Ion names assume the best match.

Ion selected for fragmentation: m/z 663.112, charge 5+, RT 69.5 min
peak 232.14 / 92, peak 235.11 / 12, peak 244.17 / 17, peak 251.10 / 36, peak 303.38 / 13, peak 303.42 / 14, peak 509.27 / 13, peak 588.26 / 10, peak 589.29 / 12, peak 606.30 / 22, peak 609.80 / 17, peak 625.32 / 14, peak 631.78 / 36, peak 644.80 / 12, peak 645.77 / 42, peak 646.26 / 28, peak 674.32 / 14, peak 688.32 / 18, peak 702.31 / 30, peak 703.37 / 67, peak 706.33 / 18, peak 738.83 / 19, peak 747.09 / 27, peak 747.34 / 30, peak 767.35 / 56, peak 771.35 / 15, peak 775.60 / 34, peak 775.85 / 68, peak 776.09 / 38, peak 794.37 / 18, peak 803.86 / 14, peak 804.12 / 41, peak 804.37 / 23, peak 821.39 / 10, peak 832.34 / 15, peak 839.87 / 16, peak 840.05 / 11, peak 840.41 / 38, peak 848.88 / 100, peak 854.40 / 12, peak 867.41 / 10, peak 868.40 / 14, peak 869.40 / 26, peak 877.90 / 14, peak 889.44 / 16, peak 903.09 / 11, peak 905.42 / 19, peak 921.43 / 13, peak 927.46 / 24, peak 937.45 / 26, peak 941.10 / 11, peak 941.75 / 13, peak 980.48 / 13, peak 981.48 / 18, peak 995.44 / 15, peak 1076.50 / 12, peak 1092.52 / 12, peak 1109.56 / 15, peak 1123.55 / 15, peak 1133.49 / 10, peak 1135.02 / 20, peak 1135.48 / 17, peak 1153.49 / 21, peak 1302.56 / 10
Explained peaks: 232.14 y2, 703.37 y7, 927.46 y9, 609.80 y12++, 674.32 y13++, 738.83 y14++, 767.35 y15++, 848.88 y16++, 905.42 y17++, 702.31 y20+++, 840.05 y23+++, 941.10 y26+++, 995.44 y27+++, 794.37 b7, 839.87 y16-H2O++, 588.26 b5-H2O
Plausible peptides:
* VLDYDTSHIYTGHIYGEEGSFSHGSVIDGR - 0.90
Modifications: none | Formula: C146H211N39O50 | Calculated mass: 3310.5167 Da | Intensity explained: 35% | Bonds covered: 13 of 29 | Protein match: Disintegrin and metalloproteinase domain-containing protein 10 (ADAM10, O14672) | Protein positions: 94-123 | Organism: Homo sapiens | Measured neutral mass: 3310.524 Da | Order taken from the database: V1-D3, D5-S7, H8-Y10, T11-H13, G19-F21, S22-H23, G24-D28, G29-R30

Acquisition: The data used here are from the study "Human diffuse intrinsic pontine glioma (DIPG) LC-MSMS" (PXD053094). Organism(s): Homo sapiens. Digestion: trypsin. The measurements used Q Exactive HF as the mass spectrometer and HCD for fragmentation.